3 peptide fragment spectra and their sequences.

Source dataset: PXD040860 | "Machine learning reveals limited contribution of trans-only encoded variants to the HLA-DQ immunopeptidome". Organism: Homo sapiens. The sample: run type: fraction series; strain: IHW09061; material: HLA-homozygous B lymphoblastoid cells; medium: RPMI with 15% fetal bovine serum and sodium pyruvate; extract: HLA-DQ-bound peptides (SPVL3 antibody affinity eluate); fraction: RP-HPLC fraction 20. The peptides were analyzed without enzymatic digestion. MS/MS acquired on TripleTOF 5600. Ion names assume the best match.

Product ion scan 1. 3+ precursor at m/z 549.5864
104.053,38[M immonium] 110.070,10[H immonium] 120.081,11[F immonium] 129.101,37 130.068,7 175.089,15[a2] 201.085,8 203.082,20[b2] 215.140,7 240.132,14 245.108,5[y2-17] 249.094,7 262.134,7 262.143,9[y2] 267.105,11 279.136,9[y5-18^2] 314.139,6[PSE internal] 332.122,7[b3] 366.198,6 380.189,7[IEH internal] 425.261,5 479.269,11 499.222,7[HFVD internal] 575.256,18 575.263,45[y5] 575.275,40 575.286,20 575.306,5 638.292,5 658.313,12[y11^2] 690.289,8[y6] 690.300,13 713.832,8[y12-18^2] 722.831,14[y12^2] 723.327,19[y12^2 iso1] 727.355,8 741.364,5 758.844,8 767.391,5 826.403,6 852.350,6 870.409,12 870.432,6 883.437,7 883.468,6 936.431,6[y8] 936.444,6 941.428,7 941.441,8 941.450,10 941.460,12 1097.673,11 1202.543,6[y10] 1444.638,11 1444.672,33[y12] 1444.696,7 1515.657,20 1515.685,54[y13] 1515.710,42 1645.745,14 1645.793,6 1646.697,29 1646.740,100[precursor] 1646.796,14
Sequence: MAEIEHFVDPSEKD
Match confidence: near certain
Close rivals: -

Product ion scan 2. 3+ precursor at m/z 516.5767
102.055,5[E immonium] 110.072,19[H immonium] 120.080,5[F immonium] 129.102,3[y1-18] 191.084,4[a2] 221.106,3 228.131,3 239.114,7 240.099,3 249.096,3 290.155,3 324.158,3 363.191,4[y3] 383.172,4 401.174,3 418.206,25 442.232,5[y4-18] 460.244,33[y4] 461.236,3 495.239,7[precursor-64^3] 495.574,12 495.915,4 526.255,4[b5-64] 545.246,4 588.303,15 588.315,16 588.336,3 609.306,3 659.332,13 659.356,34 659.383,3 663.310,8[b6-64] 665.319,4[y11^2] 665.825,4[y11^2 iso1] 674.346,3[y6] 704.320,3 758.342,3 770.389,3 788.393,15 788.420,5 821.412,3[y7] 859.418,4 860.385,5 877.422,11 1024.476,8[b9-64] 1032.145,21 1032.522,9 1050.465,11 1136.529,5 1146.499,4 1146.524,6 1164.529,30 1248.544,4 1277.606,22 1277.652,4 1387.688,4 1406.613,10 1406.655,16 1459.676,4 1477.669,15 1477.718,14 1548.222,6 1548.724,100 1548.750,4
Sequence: M(ox)AEIEHFVDPSEK
Match confidence: very likely
Close rivals: -

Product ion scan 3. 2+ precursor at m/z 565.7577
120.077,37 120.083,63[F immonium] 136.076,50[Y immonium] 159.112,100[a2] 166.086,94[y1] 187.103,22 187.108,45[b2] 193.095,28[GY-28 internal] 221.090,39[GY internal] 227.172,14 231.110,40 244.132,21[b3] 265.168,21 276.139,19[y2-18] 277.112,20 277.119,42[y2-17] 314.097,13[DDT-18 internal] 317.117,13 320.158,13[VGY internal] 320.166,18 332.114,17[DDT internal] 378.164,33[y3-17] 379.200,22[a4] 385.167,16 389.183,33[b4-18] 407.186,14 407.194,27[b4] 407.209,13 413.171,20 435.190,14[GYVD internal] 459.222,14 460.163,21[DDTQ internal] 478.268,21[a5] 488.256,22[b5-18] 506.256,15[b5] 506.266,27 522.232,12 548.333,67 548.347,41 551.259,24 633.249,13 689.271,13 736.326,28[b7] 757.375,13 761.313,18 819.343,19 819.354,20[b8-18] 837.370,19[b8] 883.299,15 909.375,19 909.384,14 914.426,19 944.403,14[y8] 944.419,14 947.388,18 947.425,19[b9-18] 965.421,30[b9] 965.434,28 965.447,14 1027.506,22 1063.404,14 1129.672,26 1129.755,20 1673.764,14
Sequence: SVGYVDDTQF
Match confidence: near certain
Close rivals: -